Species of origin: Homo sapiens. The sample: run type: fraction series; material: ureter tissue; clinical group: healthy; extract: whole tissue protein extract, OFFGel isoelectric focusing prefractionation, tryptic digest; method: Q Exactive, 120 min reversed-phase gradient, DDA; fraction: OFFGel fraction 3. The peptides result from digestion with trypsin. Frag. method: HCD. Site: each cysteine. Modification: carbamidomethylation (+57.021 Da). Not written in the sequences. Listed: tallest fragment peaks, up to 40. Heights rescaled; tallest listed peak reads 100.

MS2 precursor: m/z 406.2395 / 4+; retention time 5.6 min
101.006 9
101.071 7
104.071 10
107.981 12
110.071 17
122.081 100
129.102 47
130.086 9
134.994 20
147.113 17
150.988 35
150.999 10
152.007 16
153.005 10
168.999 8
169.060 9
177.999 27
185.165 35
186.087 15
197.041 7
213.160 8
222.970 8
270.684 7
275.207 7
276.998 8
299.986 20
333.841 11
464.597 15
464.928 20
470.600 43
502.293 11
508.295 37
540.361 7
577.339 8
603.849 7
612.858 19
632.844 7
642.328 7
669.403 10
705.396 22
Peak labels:
y1-H2O: 129.102
y12^3: 470.600
y13^3: 508.295
a2: 185.165
y12^2: 705.396
y10^2: 612.858
y1: 147.113
imm(H): 110.071
y5: 669.403
y1-NH3: 130.086
b2: 213.160
y9^2: 577.339
y4: 540.361
imm(Q): 101.071
y2: 275.207
y4^2: 270.684
y10-H2O^2: 603.849
Suggested sequence: VLGQAKQEVEHKKK (99%)
Modified residues: none | Elemental formula: C71H124N22O21 | Calculated mass: 1620.9311 Da | Precursor error: -1.4 ppm | Matched intensity: 44% | Bonds covered: 8 of 13 | Protein: Myosin-11 (MYH11, P35749) | Protein's organism: Homo sapiens